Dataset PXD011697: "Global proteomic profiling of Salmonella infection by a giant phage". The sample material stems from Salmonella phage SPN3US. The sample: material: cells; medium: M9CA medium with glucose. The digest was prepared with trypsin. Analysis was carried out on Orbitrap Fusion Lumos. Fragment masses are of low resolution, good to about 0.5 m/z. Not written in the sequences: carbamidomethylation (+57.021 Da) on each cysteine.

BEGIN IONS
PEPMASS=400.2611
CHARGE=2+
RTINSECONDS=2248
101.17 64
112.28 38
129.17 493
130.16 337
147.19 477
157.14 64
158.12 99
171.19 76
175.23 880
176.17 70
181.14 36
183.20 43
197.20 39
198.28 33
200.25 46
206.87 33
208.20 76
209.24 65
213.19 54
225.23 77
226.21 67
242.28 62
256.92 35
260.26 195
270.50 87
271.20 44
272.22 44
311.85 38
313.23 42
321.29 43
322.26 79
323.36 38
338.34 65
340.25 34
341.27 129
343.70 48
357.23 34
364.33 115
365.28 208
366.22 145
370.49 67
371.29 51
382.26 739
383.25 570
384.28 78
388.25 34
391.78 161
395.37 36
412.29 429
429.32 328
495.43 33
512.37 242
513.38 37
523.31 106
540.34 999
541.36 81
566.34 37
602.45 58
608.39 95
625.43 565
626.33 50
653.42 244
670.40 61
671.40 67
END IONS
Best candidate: RLAAQLK
Estimated confidence: 99%
PTMs: none | Elemental formula: C35H66N12O9 | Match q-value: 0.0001 | Precursor neutral mass: 798.508 Da | Residues the ladder does not order: R1-A3
Fragment assignments: y1 at 147.19 | y2 at 260.26 | y3 at 388.25 | b3 at 341.27 | b4 at 412.29 | b5 at 540.34 | b6 at 653.42 | b4-NH3 at 395.37 | b5-NH3 at 523.31 | a1 at 129.17 | a3 at 313.23 | a5 or y5-H2O at 512.37 | b5 13C at 541.36